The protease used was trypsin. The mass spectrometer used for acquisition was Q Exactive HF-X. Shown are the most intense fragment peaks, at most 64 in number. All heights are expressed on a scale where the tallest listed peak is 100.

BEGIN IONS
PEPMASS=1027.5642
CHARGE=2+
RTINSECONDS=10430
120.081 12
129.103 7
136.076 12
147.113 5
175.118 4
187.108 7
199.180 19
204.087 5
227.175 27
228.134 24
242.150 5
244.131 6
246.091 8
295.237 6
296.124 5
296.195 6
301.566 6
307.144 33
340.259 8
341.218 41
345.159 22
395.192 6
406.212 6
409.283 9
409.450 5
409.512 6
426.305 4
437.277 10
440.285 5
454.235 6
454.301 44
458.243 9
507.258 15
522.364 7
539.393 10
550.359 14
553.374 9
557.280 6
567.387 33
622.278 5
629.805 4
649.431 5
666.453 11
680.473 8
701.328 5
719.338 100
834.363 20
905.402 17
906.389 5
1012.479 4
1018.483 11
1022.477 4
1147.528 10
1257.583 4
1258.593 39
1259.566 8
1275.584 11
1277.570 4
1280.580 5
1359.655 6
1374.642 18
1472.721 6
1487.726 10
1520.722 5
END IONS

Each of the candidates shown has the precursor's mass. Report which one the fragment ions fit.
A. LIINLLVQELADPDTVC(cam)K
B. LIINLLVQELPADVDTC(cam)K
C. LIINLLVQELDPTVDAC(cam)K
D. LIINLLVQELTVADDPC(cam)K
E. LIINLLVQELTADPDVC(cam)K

It is A, LIINLLVQELADPDTVC(cam)K.

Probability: 99%
Peaks accounted for: y6 (719.338), b4 (454.301), internal IIN (341.218), b5 (567.387), y2 (307.144), b2 (227.175), internal IN (228.134), y7 (834.363), a2 (199.180), y12 (1374.642), y8 (905.402), y4 (507.258), b5-NH3 (550.359), y11 (1275.584), y9 (1018.483), y10 (1147.528), y13 (1487.726), b4-NH3 (437.277), a5 (539.393), b6 (680.473), b3 (340.259), y1-H2O (129.103), y3 (406.212), y1 (147.113), internal NLLV (440.285), y5 (622.278), y6-H2O (701.328), a4 (426.305), y11-H2O (1257.583)